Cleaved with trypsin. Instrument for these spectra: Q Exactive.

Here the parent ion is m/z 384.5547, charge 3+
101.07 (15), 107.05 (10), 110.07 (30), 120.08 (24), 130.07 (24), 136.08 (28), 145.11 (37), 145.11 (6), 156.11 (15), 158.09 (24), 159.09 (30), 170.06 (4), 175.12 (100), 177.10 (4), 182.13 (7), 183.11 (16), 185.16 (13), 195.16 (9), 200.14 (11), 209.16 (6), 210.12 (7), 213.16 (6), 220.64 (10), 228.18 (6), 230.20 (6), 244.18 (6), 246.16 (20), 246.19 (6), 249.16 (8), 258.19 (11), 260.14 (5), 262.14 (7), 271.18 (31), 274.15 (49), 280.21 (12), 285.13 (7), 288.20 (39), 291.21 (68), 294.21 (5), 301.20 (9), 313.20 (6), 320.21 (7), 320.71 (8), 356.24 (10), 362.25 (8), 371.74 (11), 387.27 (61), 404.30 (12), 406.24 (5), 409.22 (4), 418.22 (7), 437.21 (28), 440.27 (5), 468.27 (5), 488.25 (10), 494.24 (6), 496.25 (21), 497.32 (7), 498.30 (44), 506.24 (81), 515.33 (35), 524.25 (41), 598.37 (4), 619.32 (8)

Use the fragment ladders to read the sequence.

A precursor at m/z 384.5547 with charge 3+ means a neutral mass of 1150.642 Da.

Here is the y series, read from the C-terminus and starting from water plus a proton (19.018):
y1 175.12: +156.10 = R
y2 288.20: +113.08 = L/I
y3 387.27: +99.07 = V
y4 515.33: +128.06 = Q
MH+ minus the last y ion: 636.32 = an open gap

b ions: N-terminus first, starting mass one proton (1.007):
b1 274.15: +273.14 = E with the terminal +144.10
b2 437.21: +163.06 = Y
b3 524.25: +87.04 = S

From b 524.25, y 515.33 and the neutral mass: 113.08 = L/I

Assigned peptide [iTRAQ4plex]-EYSLQVLR, theoretical mass 1150.647 Da. These steps cannot tell L from I.

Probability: 0.99
Matched peaks: {"175.12": "y(1)", "288.20": "y(2)", "387.27": "y(3)", "515.33": "y(4)", "274.15": "b(1)", "437.21": "b(2)", "524.25": "b(3)", "158.09": "y(1)-NH3", "271.18": "y(2)-NH3", "497.32": "y(4)-H2O", "498.30": "y(4)-NH3", "506.24": "b(3)-H2O", "619.32": "b(4)-H2O", "246.16": "a(1)", "409.22": "a(2)", "496.25": "a(3)", "185.16": "VL-CO internal", "213.16": "VL internal", "101.07": "immonium Q", "136.08": "immonium Y", "145.11": "intact tag"}